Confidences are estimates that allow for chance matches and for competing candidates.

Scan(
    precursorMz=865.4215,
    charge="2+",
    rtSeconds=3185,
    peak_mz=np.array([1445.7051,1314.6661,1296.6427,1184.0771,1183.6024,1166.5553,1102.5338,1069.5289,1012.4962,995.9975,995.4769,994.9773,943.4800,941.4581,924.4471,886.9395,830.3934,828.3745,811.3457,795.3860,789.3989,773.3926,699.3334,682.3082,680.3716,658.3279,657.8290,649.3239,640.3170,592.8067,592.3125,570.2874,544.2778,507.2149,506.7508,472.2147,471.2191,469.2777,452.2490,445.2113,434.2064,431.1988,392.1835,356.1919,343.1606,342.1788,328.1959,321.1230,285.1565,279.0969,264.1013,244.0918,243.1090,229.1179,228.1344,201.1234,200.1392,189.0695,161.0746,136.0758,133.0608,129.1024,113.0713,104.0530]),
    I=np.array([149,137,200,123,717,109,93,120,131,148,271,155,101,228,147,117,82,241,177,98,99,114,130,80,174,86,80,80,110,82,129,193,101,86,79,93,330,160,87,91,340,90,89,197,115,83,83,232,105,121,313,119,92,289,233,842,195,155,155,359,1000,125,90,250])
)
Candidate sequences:
1. NLNEVEEIAGNIIGMN: fairly confident, 90%
Chemical formula: C72H120N20O27S | Calculated mass: 1728.8352 Da | Error: -3.9 ppm | Matched intensity: 59% | Bonds covered: 12 of 15 | Protein match: Succinate--CoA ligase [ADP-forming] subunit beta (sucC, F0RFX9) | Protein positions: 69-84 | Protein's organism: Cellulophaga lytica | Observed mass: 1728.828 Da | Termini: one end was not made by the enzyme | Residues whose order the peaks leave open: N1-L2, G10-I12
Labelled peaks: 104.0530 [Imm-M] | 133.0608 [y1] | 161.0746 [int(GM-28)] | 189.0695 [int(GM)] | 200.1392 [a2] | 201.1234 [int(EV-28)] | 228.1344 [b2] | 229.1179 [int(EV)] | 243.1090 [int(AGN)] | 244.0918 [int(NE)] | 264.1013 [y2] | 285.1565 [int(GNI)] | 321.1230 [y3] | 342.1788 [b3] | 343.1606 [int(NEV)] | 356.1919 [int(IAGN)] | 434.2064 [y4] | 471.2191 [b4] | 570.2874 [b5] | 682.3082 [b6-17] | 699.3334 [b6] | 789.3989 [y8] | 811.3457 [b7-17] | 828.3745 [b7] | 941.4581 [b8] | 995.4769 [b9-17] | 1012.4962 [b9] | 1296.6427 [b12]

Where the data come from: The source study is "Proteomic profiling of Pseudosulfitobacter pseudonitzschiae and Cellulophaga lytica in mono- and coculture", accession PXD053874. The study's record names Cellulophaga lytica and Pseudosulfitobacter pseudonitzschiae. Recorded for this sample: material: cells from agar colonies; medium: RMAR agar (1.2% agar). The digest was prepared with trypsin. The spectra come from Orbitrap Exploris 480, and fragmentation was by HCD.